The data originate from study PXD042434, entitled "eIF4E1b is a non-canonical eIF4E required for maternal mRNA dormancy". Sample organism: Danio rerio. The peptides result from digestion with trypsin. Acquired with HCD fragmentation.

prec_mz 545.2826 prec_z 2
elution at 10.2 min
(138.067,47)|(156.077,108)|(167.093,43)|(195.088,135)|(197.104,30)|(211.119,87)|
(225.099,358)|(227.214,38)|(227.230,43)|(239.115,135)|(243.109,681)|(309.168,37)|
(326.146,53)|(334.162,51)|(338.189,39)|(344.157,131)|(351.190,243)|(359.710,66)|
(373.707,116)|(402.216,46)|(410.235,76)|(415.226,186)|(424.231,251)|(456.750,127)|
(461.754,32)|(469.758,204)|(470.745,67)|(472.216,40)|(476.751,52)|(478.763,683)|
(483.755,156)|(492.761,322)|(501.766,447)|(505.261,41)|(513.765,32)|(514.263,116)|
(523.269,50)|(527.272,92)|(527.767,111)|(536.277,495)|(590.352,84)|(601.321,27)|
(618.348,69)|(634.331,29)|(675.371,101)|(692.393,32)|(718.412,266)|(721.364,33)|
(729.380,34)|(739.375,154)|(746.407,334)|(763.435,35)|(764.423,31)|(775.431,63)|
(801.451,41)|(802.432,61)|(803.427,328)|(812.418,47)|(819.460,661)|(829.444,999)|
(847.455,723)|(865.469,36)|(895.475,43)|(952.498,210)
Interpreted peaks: 243.109: y2, 344.157: y3, 472.216: y5, 739.375: y8, 895.475: y9, 952.498: y10, 476.751: y10++, 195.088: b2, 351.190: b3, 505.261: b5, 618.348: b6, 675.371: b7, 338.189: b7++, 746.407: b8, 373.707: b8++, 847.455: b9, 424.231: b9++, 492.761: b10++, 225.099: y2-H2O, 326.146: y3-H2O, 721.364: y8-H2O, 334.162: b3-NH3, 601.321: b6-NH3, 729.380: b8-NH3, 829.444: b9-H2O, 415.226: b9-H2O++, 483.755: b10-H2O++, 167.093: a2, 590.352: a6, 718.412: a8, 819.460: a9, 536.277: p-H2O++, 211.119: internal TH-CO, 239.115: internal TH
Peptide candidates:
1. HGRPGIGATHS 99%
Formula: C45H72N18O14
Error: +2.8 ppm
Matched intensity: 70%
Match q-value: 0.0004
Source protein: 40S ribosomal protein S15 (rps15, Q6Q421)
Protein positions: 128-138
Neutral mass: 1088.551 Da